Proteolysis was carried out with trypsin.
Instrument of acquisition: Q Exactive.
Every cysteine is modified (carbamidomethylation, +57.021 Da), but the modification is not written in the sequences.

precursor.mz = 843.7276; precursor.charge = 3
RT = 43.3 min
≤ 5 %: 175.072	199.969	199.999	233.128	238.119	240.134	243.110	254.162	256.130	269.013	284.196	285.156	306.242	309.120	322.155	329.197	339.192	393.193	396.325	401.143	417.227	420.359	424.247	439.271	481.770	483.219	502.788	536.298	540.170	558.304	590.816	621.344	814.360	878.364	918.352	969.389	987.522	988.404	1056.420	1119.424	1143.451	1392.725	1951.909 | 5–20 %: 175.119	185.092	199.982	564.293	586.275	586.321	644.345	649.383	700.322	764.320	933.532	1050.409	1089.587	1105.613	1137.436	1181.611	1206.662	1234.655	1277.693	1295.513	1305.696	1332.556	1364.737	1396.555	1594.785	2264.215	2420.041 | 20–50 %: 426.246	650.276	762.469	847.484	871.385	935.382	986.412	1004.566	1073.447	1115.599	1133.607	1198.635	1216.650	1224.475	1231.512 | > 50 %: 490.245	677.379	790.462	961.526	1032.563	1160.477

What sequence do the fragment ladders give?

The neutral mass calculated from the precursor m/z 843.7276 and charge 3+ is 2528.161 Da.

y series, read from the C-terminus, beginning at water plus a proton (19.018):
y1 175.119: +156.101 = R
y2 322.155: +147.036 = M(+15.99)
y3 393.193: +71.038 = A
y4 490.245: +97.052 = P
y5 650.276: +160.031 = C(+57.02)
y6 764.320: +114.044 = N
y7 878.364: +114.044 = N
y8 935.382: +57.018 = G
y9 1050.409: +115.027 = D
y10 1137.436: +87.027 = S
y11 1224.475: +87.039 = S
y12 1295.513: +71.038 = A
y13 1396.555: +101.042 = T
From the final y ion to the full peptide (MH+): 1132.61 = an unassigned stretch

In the b series, reading runs from the N-terminus and begins at a proton (1.007):
b2 254.162: +253.155 = a gap that could be P + R
b3 417.227: +163.065 = Y
b4 564.293: +147.066 = F
b5 677.379: +113.086 = L/I
b6 790.462: +113.083 = L/I
b7 847.484: +57.022 = G
b8 961.526: +114.042 = N
b9 1032.563: +71.037 = A
b10 1133.607: +101.044 = T
b11 1234.655: +101.048 = T
b12 1305.696: +71.041 = A
b13 1392.725: +87.029 = S
b15 1594.785: +202.060 = a gap that could be A + M, or D + S

So far the sequence reads [gap 253.155]YFLLGNATTASSDGNNCPAM[Oxidation]R, with masses in place of the unread parts. L stands for leucine or isoleucine, which have the same mass.

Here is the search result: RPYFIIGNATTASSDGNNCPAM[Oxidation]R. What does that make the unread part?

- RP: calculated 253.154, observed 253.155
Peptide mass: 2528.154 Da (calculated).

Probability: 0.99
Interpreted peaks:
- 175.072: internal-SS
- 175.119: y1
- 243.110: internal-GNA
- 254.162: b2
- 284.196: internal-IIG
- 285.156: internal-IGN
- 322.155: y2
- 339.192: b5^2
- 393.193: y3
- 401.143: internal-DGNN
- 417.227: b3
- 424.247: b7^2
- 426.246: y4-CH4SO
- 490.245: y4
- 536.298: a4
- 558.304: b10-H2O^2
- 564.293: b4
- 586.275: y5-CH4SO
- 644.345: b12-H2O^2
- 649.383: a5
- 650.276: y5
- 677.379: b5
- 700.322: y6-CH4SO
- 762.469: a6
- 764.320: y6
- 790.462: b6
- 814.360: y7-CH4SO
- 847.484: b7
- 871.385: y8-CH4SO
- 878.364: y7
- 918.352: y8-NH3
- 933.532: a8
- 935.382: y8
- 961.526: b8
- 986.412: y9-CH4SO
- 1004.566: a9
- 1032.563: b9
- 1050.409: y9
- 1073.447: y10-CH4SO
- 1105.613: a10
- 1115.599: b10-H2O
- 1119.424: y10-H2O
- 1133.607: b10
- 1137.436: y10
- 1160.477: y11-CH4SO
- 1206.662: a11
- 1216.650: b11-H2O
- 1224.475: y11
- 1231.512: y12-CH4SO
- 1234.655: b11
- 1277.693: a12
- 1295.513: y12
- 1305.696: b12
- 1332.556: y13-CH4SO
- 1364.737: a13
- 1392.725: b13
- 1396.555: y13
- 1594.785: b15